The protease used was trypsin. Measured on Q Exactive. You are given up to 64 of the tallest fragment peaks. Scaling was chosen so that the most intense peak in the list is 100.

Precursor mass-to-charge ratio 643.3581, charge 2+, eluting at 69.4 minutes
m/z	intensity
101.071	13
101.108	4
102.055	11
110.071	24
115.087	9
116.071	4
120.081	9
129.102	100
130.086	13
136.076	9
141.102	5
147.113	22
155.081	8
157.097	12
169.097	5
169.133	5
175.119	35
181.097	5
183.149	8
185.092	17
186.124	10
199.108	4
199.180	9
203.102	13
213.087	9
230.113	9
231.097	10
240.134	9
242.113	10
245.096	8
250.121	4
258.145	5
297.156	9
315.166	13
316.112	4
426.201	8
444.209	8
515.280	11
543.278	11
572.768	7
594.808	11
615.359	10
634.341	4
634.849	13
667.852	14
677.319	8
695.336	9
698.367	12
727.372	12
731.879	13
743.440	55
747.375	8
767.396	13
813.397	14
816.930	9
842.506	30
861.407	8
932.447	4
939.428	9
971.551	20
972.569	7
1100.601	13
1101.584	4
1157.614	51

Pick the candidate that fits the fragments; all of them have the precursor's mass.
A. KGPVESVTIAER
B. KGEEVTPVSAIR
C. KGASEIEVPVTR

Answer B: KGEEVTPVSAIR.

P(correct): 99%
Fragment assignments: 175.119 [y1], 743.440 [y7], 842.506 [y8], 971.551 [y9], 1100.601 [y10], 1157.614 [y11], 186.124 [b2], 315.166 [b3], 444.209 [b4], 543.278 [b5], 169.097 [b2-NH3], 297.156 [b3-H2O], 426.201 [b4-H2O], 101.108 [a1], 515.280 [a5], 634.849 [p-NH3^2], 240.134 [internal-VSA-H2O], 258.145 [internal-VSA], 316.112 [internal-GEE], 102.055 [immonium E]